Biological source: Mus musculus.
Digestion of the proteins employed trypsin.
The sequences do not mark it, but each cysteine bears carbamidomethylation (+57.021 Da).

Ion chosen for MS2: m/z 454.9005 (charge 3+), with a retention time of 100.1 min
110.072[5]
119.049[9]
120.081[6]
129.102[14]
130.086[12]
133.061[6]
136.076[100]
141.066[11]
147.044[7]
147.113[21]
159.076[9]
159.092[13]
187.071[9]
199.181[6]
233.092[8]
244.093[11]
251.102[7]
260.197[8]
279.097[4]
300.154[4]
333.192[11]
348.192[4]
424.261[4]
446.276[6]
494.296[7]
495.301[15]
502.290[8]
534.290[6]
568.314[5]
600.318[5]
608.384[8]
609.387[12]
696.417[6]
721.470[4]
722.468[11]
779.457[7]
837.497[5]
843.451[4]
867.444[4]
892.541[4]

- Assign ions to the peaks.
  {"y1 +K": 147.11, "y2 +W": 333.19, "y3 +L": 446.28, "y5 +HL": 696.42, "y6 +M(+15.99)": 843.45, "y9++ +DQL": 600.32, "b2 +YD": 279.10, "y1-H2O": 129.10, "y1-NH3": 130.09, "y6-CH4SO": 779.46, "y7-CH4SO": 892.54, "y8-NH3++": 534.29, "y9-CH4SO++": 568.31, "a2": 251.10, "int. DQ": 244.09, "imm(H)": 110.07, "imm(Y)": 136.08, "imm(W)": 159.09}

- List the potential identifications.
  YDQLM(+15.99)HLLWK
Probability: 0.99
Next best: none

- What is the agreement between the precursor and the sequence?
  The m/z should be 454.9007 in theory, so the error is -0.4 ppm.

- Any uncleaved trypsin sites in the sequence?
  The peptide contains none.